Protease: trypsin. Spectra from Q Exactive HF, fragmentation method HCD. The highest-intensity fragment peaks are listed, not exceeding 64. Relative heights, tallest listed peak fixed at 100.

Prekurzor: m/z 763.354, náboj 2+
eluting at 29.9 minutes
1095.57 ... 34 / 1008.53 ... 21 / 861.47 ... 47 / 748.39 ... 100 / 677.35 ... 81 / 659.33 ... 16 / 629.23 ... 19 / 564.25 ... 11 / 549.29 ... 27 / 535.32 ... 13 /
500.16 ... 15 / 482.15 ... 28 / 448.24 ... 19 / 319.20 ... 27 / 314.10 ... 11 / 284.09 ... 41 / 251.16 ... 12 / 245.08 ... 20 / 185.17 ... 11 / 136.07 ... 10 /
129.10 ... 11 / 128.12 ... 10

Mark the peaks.
748.39 y8
677.35 y7
861.47 y9
284.09 b3-H2O
1095.57 y11
319.20 y3
549.29 y5
1008.53 y10
245.08 int(DE)
448.24 y4
500.16 b5-H2O
129.10 y1-H2O

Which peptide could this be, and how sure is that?
EGDESFLAGATEATK (prob. 0.99)

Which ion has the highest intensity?
The peak at m/z 748.39 is y8: the last 8 residues (AGATEATK), charge 1+.

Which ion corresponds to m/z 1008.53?
The ion y10 gives the peak at m/z 1008.53; it corresponds to the last 10 residues (FLAGATEATK), charge 1+.

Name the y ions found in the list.
y3, y4, y5, y7, y8, y9, y10 and y11.

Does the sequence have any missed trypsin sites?
None present.